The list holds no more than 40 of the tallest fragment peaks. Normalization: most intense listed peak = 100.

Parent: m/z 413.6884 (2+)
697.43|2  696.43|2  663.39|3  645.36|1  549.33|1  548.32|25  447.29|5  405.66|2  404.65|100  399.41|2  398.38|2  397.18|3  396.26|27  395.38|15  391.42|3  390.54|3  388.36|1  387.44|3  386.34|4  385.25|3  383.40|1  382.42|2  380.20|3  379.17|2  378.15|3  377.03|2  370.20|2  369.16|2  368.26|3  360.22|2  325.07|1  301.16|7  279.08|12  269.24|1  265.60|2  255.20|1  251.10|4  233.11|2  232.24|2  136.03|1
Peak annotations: [(360.22, "y3 +QGR"), (447.29, "y4 +S"), (548.32, "y5 +T"), (663.39, "y6 +D"), (279.08, "b2 +YD"), (380.20, "b3 +T"), (251.10, "a2"), (404.65, "prec-H2O++"), (549.33, "y5 13C")]
Interpretation: YDTSQGR
How sure: very high, 99%
PTMs: none; Formula: C33H51N11O14; Calculated mass: 825.3617 Da; Error: +0.7 ppm; Matched intensity: 59%; Bonds covered: 4 of 6; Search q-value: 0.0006; Neutral mass: 825.362 Da; Order taken from the database: Q5-R7

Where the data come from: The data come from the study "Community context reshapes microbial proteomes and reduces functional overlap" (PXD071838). Pellets sonicated, supernatant proteins enriched with StrataClean beads; SDS-PAGE lanes cut and in-gel digested (pairwise pellets: S-Trap plus basic pH RP fractionation). C18 nanoLC 100 min gradient, CID on LTQ Orbitrap, Orbitrap Velos Pro or Orbitrap Elite. The protease here was trypsin. Peptide fragmentation: CID. Fragment m/z values are accurate only to about 0.5.